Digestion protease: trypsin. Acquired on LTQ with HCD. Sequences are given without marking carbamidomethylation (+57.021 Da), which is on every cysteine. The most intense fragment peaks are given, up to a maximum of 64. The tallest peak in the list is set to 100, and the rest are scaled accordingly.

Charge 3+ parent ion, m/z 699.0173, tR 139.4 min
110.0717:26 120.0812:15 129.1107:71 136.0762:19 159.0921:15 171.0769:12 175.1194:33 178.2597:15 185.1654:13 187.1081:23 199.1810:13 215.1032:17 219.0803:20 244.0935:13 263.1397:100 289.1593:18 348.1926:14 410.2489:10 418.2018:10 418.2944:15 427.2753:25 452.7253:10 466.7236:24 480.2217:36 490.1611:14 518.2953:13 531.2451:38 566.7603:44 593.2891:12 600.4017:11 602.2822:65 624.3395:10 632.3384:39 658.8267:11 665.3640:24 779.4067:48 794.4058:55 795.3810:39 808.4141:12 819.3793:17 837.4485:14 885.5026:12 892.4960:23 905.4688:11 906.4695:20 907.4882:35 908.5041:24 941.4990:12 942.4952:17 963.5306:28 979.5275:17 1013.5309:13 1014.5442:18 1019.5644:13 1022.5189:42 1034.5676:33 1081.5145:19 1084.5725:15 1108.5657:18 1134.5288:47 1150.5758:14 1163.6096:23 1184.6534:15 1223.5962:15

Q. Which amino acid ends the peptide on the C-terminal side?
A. R, that is, arginine.

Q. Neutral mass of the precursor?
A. Taking the proton mass 1.00728 off the m/z and then multiplying by 3 gives 2094.030 Da.

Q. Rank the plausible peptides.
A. [-17.0265]-QRPDPAFHEAALFGAISER
Estimated probability: 0.99
Other contenders: n/a

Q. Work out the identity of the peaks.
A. 110.0717 is imm(H), 120.0812 is imm(F), 175.1194 is y1, 466.7236 is b8^2, 480.2217 is b4, 531.2451 is b9^2, 566.7603 is b10^2, 602.2822 is b11^2, 632.3384 is y6, 658.8267 is b12^2, 779.4067 is y7, 795.3810 is b7, 808.4141 is y15^2, 892.4960 is y8, 963.5306 is y9, 1034.5676 is y10, 1163.6096 is y11

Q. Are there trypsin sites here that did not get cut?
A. No.

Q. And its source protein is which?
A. Probable 3-oxoacyl-(Acyl-carrier-protein) synthase II protein (RHE_CH02475, Q2K7D4), residues 142 to 160.